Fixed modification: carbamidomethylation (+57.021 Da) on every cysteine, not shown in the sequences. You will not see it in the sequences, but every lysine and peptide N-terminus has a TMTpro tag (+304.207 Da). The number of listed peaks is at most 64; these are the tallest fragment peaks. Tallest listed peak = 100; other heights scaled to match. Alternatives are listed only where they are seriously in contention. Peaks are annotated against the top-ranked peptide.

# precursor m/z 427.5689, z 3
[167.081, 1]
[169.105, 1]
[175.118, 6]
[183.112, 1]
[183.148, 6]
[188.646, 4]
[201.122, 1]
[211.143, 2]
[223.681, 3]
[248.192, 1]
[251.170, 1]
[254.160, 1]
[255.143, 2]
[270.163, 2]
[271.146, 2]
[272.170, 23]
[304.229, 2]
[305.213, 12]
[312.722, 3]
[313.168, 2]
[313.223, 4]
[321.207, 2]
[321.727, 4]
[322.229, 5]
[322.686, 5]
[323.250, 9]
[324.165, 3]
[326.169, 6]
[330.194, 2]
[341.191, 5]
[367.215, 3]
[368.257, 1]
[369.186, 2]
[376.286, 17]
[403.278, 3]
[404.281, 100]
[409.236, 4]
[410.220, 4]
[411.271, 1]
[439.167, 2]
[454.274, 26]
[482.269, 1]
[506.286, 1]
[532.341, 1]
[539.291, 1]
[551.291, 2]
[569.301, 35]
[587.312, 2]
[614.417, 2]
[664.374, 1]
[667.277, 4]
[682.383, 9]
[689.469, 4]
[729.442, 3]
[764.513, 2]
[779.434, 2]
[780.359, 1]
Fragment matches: 175.118 -> y1 +R | 272.170 -> y2 +P | 439.167 -> y3 +S(+79.97) | 667.277 -> y5 +DL | 780.359 -> y6 +L | 404.281 -> b1 +V | 614.417 -> b3 +PL | 729.442 -> b4 +D | 254.160 -> y2-H2O | 255.143 -> y2-NH3 | 341.191 -> y3-H3PO4 | 454.274 -> y4-H3PO4 | 569.301 -> y5-H3PO4 | 682.383 -> y6-H3PO4 | 779.434 -> y7-H3PO4 | 376.286 -> a1 | 183.148 -> PL-CO internal | 211.143 -> PL internal | 326.169 -> PLD internal | 305.213 -> tag ion
Suggested sequence: VPLDLS(+79.97)PR, 0.99
Calculated monoisotopic mass: 1279.6862 Da | Share of listed intensity explained: 74% | Bonds covered: 7 of 7 | Precursor neutral mass: 1279.685 Da | Stretches of unproven order: none

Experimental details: Experimental condition: fraction: 1. Proteolysis was carried out with trypsin. The peptide ions were fragmented by HCD.